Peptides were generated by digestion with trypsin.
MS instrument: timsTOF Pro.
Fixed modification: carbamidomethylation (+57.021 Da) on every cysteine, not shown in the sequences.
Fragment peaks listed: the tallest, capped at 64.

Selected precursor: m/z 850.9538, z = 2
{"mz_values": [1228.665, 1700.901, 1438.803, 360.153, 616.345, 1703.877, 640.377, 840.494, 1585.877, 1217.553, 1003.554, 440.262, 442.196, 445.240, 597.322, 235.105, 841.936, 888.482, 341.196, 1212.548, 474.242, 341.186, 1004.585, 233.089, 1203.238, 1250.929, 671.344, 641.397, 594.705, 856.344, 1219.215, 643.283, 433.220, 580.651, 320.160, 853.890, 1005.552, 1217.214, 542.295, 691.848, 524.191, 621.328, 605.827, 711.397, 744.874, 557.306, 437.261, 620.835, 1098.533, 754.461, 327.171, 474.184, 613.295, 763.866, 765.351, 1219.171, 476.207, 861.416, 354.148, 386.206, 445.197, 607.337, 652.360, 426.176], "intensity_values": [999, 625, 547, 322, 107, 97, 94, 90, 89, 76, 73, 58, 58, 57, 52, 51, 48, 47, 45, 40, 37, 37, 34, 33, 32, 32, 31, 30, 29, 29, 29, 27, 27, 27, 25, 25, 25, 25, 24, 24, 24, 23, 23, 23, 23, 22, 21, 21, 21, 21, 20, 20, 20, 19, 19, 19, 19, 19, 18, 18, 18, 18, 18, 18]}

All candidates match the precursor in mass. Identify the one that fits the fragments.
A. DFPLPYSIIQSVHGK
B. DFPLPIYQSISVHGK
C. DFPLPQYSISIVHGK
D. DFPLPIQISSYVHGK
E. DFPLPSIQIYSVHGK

C (DFPLPQYSISIVHGK).

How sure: secure, 99%
Peaks accounted for:
235.105 → a2
341.196 → y3
360.153 → b3
440.262 → y4
557.306 → y10-H2O++
605.827 → y11-H2O++
640.377 → y6
711.397 → y13-NH3++
840.494 → y8
841.936 → precursor-H2O++
861.416 → b7
1003.554 → y9
1228.665 → y11
1438.803 → y13
1585.877 → y14
1700.901 → precursor